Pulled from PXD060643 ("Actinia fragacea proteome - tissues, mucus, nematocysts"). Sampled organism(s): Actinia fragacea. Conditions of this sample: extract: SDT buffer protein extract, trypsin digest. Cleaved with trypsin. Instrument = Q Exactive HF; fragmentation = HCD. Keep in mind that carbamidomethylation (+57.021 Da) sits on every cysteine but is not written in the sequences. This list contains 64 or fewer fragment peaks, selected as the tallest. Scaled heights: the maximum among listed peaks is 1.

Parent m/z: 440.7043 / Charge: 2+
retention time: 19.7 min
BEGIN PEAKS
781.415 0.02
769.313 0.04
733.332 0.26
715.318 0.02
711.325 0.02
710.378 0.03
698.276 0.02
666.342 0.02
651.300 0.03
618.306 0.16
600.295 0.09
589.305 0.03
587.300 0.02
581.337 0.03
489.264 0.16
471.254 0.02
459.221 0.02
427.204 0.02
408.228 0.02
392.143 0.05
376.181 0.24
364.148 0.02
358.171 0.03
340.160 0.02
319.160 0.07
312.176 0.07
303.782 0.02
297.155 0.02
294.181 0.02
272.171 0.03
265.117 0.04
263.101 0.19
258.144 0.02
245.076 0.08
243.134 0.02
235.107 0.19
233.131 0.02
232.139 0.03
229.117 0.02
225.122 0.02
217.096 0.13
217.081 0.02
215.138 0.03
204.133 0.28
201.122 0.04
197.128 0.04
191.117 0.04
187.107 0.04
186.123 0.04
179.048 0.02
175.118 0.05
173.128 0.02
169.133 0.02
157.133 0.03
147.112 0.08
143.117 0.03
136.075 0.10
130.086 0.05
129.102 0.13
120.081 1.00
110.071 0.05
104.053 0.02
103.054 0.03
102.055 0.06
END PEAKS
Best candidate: FDEIGDGK
Probability: 0.99
Alternatives: n/a
Modified residues: none | Elemental formula: C38H57N9O15 | Monoisotopic mass: 879.3974 Da | Precursor mass error: -3.8 ppm | Explained intensity: 73% | Bond coverage: 7 of 7 | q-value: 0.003 | Protein match: Myosin-2 essential light chain-like (LOC116306524, A0A6P8J4P7) | Protein positions: 19-26 | Neutral mass: 879.394 Da | Order not fixed by the main ion series: none
Interpreted peaks: 102.055 -> E immonium, 120.081 -> F immonium, 129.102 -> y1-H2O, 130.086 -> y1-NH3, 147.112 -> y1, 186.123 -> y2-H2O, 187.107 -> y2-NH3, 204.133 -> y2, 215.138 -> internal EI-CO, 217.081 -> internal DE-CO, 225.122 -> internal EI-H2O, 235.107 -> a2, 243.134 -> internal EI, 245.076 -> internal DE, 263.101 -> b2, 319.160 -> y3, 358.171 -> y4-H2O, 364.148 -> a3, 376.181 -> y4, 392.143 -> b3, 471.254 -> y5-H2O, 489.264 -> y5, 600.295 -> y6-H2O, 618.306 -> y6, 715.318 -> y7-H2O, 733.332 -> y7